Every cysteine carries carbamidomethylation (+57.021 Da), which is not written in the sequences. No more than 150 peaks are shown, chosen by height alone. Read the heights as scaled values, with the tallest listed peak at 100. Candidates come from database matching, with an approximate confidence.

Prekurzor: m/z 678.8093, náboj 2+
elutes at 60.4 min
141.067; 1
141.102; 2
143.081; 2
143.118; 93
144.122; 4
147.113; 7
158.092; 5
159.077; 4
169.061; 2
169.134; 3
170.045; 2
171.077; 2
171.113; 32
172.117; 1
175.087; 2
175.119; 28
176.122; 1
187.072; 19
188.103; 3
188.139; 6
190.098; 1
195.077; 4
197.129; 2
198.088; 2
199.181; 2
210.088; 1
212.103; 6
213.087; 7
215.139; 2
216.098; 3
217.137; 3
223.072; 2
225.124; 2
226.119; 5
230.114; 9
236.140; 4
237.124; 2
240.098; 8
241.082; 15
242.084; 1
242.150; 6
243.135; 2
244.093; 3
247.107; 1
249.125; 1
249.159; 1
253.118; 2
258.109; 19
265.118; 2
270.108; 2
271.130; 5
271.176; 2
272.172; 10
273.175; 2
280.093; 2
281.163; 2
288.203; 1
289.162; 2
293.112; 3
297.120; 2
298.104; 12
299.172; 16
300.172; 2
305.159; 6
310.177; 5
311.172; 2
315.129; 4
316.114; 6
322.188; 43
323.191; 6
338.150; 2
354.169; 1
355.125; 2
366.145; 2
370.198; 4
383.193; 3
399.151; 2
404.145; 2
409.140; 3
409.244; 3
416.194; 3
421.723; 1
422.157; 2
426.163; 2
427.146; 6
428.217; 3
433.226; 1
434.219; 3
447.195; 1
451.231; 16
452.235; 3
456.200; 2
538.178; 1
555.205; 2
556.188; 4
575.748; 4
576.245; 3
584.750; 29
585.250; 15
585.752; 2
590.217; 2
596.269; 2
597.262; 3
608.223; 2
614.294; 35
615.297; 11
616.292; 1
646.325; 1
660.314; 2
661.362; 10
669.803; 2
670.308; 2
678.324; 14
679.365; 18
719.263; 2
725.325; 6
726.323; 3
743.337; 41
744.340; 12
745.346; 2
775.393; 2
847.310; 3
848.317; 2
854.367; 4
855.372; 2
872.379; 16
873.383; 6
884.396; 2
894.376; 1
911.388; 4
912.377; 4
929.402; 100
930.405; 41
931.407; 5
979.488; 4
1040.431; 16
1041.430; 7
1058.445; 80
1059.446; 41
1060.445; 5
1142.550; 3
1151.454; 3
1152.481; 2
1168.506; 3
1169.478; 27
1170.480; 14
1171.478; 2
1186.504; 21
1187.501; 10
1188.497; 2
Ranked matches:
* GLQEGEEYEFR	0.99
Molecular formula: C59H85N15O22
Precursor mass error: +3.5 ppm
Explained intensity: 78%
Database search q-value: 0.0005
Order not fixed by the main ion series: G1-L2
Explained peaks: 175.119 (y1) | 322.188 (y2) | 451.231 (y3) | 614.294 (y4) | 743.337 (y5) | 872.379 (y6) | 929.402 (y7) | 1058.445 (y8) | 1186.504 (y9) | 171.113 (b2) | 299.172 (b3) | 428.217 (b4) | 158.092 (y1-NH3) | 305.159 (y2-NH3) | 725.325 (y5-H2O) | 854.367 (y6-H2O) | 911.388 (y7-H2O) | 912.377 (y7-NH3) | 456.200 (y7-H2O++) | 1040.431 (y8-H2O) | 1169.478 (y9-NH3) | 584.750 (y9-H2O++) | 281.163 (b3-H2O) | 596.269 (b6-H2O) | 143.118 (a2) | 271.176 (a3) | 669.803 (parent-H2O++) | 159.077 (int(EG-CO)) | 169.061 (int(EG-H2O)) | 187.072 (int(EG)) | 230.114 (int(QE-CO)) | 240.098 (int(QE-H2O)) | 242.150 (int(LQ)) | 258.109 (int(QE)) | 265.118 (int(EY-CO)) | 293.112 (int(EY)) | 297.120 (int(QEG-H2O)) | 298.104 (int(EGE-H2O)) | 315.129 (int(QEG)) | 316.114 (int(EGE)) | 404.145 (int(EEY-H2O)) | 422.157 (int(EEY)) | 144.122 (a2 isotope) | 172.117 (b2 isotope) | 176.122 (y1 isotope) | 300.172 (b3 isotope) | 323.191 (y2 isotope) | 452.235 (y3 isotope) | 585.250 (y9-H2O++ isotope) | 585.752 (y9-H2O++ 2nd isotope) | 615.297 (y4 isotope) | 670.308 (parent-H2O++ isotope) | 726.323 (y5-H2O isotope) | 744.340 (y5 isotope) | 745.346 (y5 2nd isotope) | 855.372 (y6-H2O isotope) | 873.383 (y6 isotope) | 930.405 (y7 isotope) | 931.407 (y7 2nd isotope) | 1041.430 (y8-H2O isotope) | 1059.446 (y8 isotope) | 1060.445 (y8 2nd isotope) | 1170.480 (y9-NH3 isotope) | 1171.478 (y9-NH3 2nd isotope) | 1187.501 (y9 isotope) | 1188.497 (y9 2nd isotope)

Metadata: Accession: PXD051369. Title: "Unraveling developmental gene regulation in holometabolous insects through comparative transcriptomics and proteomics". The sample was sourced from Bombyx mori. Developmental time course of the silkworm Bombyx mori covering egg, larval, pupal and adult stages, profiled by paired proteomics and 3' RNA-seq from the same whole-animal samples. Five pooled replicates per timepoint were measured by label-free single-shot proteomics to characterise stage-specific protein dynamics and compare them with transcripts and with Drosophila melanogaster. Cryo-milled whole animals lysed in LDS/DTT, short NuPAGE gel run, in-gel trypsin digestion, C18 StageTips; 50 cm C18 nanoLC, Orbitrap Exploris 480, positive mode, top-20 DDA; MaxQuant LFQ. Sample details: material: whole animal; time: egg, freshly laid (white); stage: egg. The peptides come from proteins digested with trypsin. Instrument: Orbitrap Exploris 480; fragmentation: HCD.